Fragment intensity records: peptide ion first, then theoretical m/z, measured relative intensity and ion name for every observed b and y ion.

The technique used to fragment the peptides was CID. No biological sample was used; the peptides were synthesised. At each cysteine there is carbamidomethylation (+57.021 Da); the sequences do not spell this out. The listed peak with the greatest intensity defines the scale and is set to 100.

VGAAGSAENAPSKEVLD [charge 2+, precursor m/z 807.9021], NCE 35
picco 684.841: 100 <b15++>
picco 635.307: 61 <b14++>
picco 741.383: 51 <b16++>
picco 787.420: 39 <y7+>
picco 828.385: 36 <b10+>
picco 1368.675: 19 <b15+>
picco 1269.607: 11 <b14+>
picco 858.457: 10 <y8+>
picco 972.500: 9 <y9+>
picco 729.857: 8 <y15++>
picco 757.348: 8 <b9+>
picco 1101.542: 6 <y10+>
picco 1140.564: 6 <b13+>
picco 1316.633: 6 <y13+>
picco 643.305: 5 <b8+>
picco 694.339: 5 <y14++>
picco 1172.579: 5 <y11+>
picco 603.335: 4 <y5+>
picco 658.820: 4 <y13++>
picco 758.368: 4 <y16++>
picco 1012.469: 4 <b12+>
picco 247.129: 3 <y2+>
picco 514.262: 3 <b7+>
picco 690.367: 3 <y6+>
picco 299.171: 2 <b4+>
picco 346.197: 2 <y3+>
picco 475.240: 2 <y4+>
picco 570.786: 2 <b13++>
picco 925.437: 2 <b11+>
picco 1259.611: 2 <y12+>
picco 356.193: 1 <b5+>
picco 443.225: 1 <b6+>

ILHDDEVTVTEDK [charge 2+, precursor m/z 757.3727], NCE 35
picco 644.289: 100 <y11++>
picco 1150.511: 22 <y10+>
picco 700.831: 16 <y12++>
picco 692.346: 11 <y6+>
picco 1035.484: 11 <y9+>
picco 492.230: 10 <y4+>
picco 1287.570: 7 <y11+>
picco 822.399: 6 <b7+>
picco 364.234: 5 <b3+>
picco 791.415: 5 <y7+>
picco 920.457: 5 <y8+>
picco 1022.515: 5 <b9+>
picco 723.331: 4 <b6+>
picco 262.140: 3 <y2+>
picco 479.261: 3 <b4+>
picco 591.298: 3 <y5+>
picco 594.288: 3 <b5+>
picco 684.320: 3 <b12++>
picco 346.677: 2 <y6++>
picco 923.447: 2 <b8+>
picco 1123.563: 2 <b10+>
picco 1252.606: 2 <b11+>
picco 1367.633: 2 <b12+>
picco 391.182: 1 <y3+>

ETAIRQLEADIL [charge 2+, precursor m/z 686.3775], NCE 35
picco 620.830: 100 <b11++>
picco 564.288: 63 <b10++>
picco 1127.569: 21 <b10+>
picco 941.505: 9 <b8+>
picco 812.462: 8 <b7+>
picco 1012.542: 8 <b9+>
picco 431.250: 5 <y4+>
picco 571.320: 5 <b5+>
picco 560.293: 4 <y5+>
picco 245.186: 3 <y2+>
picco 360.213: 3 <y3+>
picco 471.256: 3 <b8++>
picco 957.536: 3 <y8+>
picco 506.775: 2 <b9++>
picco 535.814: 2 <y9++>
picco 1240.653: 2 <b11+>
picco 415.219: 1 <b4+>
picco 1141.658: 1 <y10+>